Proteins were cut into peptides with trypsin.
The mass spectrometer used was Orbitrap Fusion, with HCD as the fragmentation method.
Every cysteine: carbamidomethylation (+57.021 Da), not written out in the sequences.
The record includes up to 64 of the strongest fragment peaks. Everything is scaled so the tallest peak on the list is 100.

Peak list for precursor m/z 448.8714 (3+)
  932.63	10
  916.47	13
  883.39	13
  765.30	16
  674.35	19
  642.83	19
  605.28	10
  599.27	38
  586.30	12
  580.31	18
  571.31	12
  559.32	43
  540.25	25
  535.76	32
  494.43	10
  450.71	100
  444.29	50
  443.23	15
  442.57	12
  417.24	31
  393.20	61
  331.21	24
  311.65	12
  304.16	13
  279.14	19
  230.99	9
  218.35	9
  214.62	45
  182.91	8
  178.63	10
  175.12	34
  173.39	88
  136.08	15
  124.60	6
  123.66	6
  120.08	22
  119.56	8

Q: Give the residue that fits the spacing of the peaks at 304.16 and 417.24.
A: The residue mass of leucine or isoleucine (L/I) is 113.08, which matches the gap of 113.08.

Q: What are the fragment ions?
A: 175.12: y1, 304.16: y2, 417.24: y3, 580.31: y4, 599.27: y9++, 765.30: b6, 120.08: imm F, 136.08: imm Y

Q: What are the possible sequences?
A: {"FGRDECYLER": "near certain, 99%"}

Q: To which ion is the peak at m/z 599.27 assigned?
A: m/z 599.27: y9++, the last 9 residues (GRDECYLER), charge 2+.

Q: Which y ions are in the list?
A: y1, y2, y3, y4 and y9.